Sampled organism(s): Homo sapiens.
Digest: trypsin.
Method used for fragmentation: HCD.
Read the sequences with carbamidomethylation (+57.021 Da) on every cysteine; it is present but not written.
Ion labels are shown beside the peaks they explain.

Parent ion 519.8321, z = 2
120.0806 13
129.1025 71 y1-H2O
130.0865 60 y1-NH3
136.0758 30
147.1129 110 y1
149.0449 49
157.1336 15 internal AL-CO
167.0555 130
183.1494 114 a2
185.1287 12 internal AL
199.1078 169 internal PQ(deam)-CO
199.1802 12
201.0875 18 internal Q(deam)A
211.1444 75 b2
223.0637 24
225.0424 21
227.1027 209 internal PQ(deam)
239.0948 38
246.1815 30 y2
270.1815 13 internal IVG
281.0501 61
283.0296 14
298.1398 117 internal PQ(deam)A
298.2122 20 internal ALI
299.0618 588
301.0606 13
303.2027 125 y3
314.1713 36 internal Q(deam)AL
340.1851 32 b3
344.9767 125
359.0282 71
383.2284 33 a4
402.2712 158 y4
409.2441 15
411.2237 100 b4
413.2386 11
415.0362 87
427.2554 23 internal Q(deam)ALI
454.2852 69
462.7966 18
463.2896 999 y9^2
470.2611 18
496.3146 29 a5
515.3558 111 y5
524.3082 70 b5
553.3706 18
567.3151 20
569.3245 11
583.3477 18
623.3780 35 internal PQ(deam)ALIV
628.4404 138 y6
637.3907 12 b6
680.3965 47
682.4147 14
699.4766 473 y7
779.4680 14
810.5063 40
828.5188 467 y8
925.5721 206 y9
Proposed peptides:
* LPQ(deam)ALIVGVK (0.99)
PTMs: deamidation on Q3
Matched intensity: 72%
Protein match: Heparan sulfate glucosamine 3-O-sulfotransferase 2 (HS3ST2, Q9Y278)
Position in protein: 114-123
Organism: Homo sapiens